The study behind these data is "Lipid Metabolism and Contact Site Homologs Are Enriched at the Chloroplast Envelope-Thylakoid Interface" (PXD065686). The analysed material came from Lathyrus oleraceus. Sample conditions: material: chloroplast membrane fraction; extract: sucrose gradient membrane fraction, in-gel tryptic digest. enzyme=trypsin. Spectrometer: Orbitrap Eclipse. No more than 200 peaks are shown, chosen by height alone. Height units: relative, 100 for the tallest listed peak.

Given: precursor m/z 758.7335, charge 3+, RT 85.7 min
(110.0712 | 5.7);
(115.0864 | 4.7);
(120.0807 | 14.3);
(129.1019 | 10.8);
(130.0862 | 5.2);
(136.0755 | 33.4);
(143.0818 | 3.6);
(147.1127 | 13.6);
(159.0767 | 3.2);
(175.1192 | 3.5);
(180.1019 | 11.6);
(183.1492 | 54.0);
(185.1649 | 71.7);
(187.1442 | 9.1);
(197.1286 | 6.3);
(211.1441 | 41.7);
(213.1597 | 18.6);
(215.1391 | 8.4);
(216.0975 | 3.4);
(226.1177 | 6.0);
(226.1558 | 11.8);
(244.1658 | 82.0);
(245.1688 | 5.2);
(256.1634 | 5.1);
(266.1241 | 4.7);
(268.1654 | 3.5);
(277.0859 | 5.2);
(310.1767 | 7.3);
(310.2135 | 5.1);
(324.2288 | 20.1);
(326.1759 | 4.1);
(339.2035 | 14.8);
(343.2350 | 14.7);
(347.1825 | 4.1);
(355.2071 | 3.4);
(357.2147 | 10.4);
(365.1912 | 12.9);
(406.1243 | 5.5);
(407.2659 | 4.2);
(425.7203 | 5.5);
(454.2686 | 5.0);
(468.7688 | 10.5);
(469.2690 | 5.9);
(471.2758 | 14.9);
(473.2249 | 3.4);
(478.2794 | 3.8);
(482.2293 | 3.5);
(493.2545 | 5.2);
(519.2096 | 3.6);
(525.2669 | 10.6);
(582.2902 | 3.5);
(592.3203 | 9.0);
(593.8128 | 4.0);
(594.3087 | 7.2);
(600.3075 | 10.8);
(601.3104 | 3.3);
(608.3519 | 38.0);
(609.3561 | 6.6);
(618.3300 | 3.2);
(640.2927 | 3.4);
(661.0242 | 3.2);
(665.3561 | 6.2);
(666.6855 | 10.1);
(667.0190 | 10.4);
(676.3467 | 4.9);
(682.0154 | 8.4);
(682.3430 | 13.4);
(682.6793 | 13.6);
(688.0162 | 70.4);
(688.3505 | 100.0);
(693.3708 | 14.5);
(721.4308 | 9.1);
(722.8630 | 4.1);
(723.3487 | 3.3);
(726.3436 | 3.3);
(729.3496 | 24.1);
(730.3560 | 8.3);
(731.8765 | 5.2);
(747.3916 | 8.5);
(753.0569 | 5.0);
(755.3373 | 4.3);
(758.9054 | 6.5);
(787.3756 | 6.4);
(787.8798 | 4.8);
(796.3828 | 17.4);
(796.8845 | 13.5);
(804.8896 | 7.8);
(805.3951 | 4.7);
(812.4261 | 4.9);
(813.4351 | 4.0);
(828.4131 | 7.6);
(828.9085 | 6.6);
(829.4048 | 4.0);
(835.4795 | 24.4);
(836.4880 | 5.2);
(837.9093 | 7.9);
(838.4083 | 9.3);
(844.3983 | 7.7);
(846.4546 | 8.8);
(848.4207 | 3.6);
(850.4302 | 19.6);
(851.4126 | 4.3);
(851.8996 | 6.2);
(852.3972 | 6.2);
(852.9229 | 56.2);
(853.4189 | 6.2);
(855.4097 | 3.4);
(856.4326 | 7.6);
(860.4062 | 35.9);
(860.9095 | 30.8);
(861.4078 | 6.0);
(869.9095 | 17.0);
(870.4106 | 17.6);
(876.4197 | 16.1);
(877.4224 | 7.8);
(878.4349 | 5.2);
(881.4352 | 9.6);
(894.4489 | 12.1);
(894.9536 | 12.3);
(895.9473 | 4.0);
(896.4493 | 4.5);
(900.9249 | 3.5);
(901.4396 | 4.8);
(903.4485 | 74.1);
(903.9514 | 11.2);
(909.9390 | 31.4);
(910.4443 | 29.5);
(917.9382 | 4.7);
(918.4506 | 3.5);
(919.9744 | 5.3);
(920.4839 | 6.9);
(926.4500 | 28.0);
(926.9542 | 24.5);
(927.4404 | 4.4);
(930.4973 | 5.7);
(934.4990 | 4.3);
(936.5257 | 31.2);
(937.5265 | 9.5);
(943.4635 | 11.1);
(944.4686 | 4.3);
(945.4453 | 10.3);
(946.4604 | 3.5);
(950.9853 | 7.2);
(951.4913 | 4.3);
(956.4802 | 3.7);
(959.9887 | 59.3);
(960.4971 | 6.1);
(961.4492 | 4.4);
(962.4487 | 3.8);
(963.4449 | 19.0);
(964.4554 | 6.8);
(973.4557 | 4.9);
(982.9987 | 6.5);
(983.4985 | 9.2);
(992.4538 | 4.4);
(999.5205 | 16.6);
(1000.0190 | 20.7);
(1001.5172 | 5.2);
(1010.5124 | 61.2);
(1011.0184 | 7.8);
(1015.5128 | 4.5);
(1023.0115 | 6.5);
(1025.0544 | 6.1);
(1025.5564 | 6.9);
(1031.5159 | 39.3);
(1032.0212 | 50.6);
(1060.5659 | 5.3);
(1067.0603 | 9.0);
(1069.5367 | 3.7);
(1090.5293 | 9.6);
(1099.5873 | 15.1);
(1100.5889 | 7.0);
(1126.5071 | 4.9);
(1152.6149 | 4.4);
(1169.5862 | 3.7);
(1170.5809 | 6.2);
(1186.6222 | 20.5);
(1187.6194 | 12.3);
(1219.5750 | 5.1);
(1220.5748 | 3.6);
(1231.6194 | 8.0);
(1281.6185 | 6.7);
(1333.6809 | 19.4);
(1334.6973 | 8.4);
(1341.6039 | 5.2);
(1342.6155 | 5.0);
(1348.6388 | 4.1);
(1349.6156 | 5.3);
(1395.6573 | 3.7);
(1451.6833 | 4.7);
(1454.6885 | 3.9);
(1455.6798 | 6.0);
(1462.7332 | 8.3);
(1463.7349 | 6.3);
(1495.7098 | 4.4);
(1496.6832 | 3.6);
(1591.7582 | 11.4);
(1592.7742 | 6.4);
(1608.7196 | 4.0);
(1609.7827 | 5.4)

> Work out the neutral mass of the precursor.
Computed: 2273.179 Da. Method: (m/z − 1.00728) × 3.

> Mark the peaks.
147.1127 y1 +K, 244.1658 y2 +P, 343.2350 y3 +V, 608.3519 y5 +HQ, 721.4308 y6 +I, 835.4795 y7 +N, 936.5257 y8 +T, 468.7688 y8^2, 1099.5873 y9 +Y, 1186.6222 y10 +S, 593.8128 y10^2, 1333.6809 y11 +F, 1462.7332 y12 +E, 731.8765 y12^2, 1591.7582 y13 +E, 796.3828 y13^2, 869.9095 y14^2 +M[+15.9949], 926.4500 y15^2 +L, 982.9987 y16^2 +L, 1031.5159 y17^2 +P, 688.0162 y17^3, 213.1597 b2 +IV, 310.2135 b3 +P, 129.1019 y1-H2O, 130.0862 y1-NH3, 226.1558 y2-H2O, 454.2686 y4-NH3, 1169.5862 y10-NH3, 722.8630 y12-H2O^2, 723.3487 y12-NH3^2, 787.3756 y13-H2O^2, 837.9093 y14-CH4SO^2, 894.4489 y15-CH4SO^2, 917.9382 y15-NH3^2, 999.5205 y17-CH4SO^2, 1023.0115 y17-NH3^2, 185.1649 a2, 753.0569 parent-NH3^3, 324.2288 internal PLL, 365.1912 internal NIH, 478.2794 internal IHQV, 493.2545 internal NIHQ, 519.2096 internal LM[+15.9949]EE, 600.3075 internal PLLM[+15.9949]E, 729.3496 internal PLLM[+15.9949]EE, 110.0712 immonium H, 120.0807 immonium F, 136.0755 immonium Y, 245.1688 y2 M+1, 469.2690 y8^2 M+1, 601.3104 internal PLLM[+15.9949]E M+1, 609.3561 y5 M+1, 688.3505 y17^3 M+1, 730.3560 internal PLLM[+15.9949]EE M+1, 787.8798 y13-H2O^2 M+1, 796.8845 y13^2 M+1, 836.4880 y7 M+1, 838.4083 y14-CH4SO^2 M+1, 870.4106 y14^2 M+1, 894.9536 y15-CH4SO^2 M+1, 926.9542 y15^2 M+1, 937.5265 y8 M+1, 983.4985 y16^2 M+1, 1000.0190 y17-CH4SO^2 M+1, 1032.0212 y17^2 M+1, 1100.5889 y9 M+1, 1187.6194 y10 M+1, 1463.7349 y12 M+1, 1592.7742 y13 M+1

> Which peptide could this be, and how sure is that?
IVPLLM[+15.9949]EEFSYTNIHQVPK (0.99)